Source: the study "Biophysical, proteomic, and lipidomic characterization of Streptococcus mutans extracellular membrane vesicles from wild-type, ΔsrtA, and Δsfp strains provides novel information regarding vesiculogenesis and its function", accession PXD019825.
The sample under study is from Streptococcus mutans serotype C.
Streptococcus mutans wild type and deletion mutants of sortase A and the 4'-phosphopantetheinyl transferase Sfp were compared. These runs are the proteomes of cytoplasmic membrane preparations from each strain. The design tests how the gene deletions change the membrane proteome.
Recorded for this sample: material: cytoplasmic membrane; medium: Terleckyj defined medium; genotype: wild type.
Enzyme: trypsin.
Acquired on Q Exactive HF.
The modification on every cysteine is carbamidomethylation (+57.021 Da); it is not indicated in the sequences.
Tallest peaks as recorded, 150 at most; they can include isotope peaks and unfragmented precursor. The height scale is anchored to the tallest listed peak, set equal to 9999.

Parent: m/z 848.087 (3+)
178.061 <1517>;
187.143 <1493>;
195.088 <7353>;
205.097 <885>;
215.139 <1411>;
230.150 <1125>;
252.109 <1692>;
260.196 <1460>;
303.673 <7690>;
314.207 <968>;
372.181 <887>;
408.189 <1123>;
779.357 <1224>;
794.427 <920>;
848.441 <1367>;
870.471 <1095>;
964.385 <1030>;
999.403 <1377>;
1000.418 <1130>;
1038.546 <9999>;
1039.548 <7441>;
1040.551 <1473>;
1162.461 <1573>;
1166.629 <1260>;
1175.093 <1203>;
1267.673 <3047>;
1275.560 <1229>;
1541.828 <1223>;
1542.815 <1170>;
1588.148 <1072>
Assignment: GHGFELGADDYLTKPFYLEELK
Match confidence: 0.90
Theoretical neutral mass: 2541.2428 Da
Matched intensity: 69%
Bonds covered: 9 of 21
Residues the ladder does not order: G1-H2, F4-D10, P15-F16, Y17-E20, L21-K22
Identified fragments:
- 187.143: int(LT-CO)
- 195.088: b2
- 205.097: int(GF)
- 215.139: int(LT)
- 230.150: int(TK)
- 252.109: b3
- 260.196: y2
- 408.189: int(PFY)
- 779.357: int(PFYLEE)
- 794.427: y6
- 999.403: b10
- 1038.546: y8
- 1039.548: y8 isotope
- 1040.551: y8 2nd isotope
- 1162.461: b11
- 1166.629: y9
- 1267.673: y10
- 1275.560: b12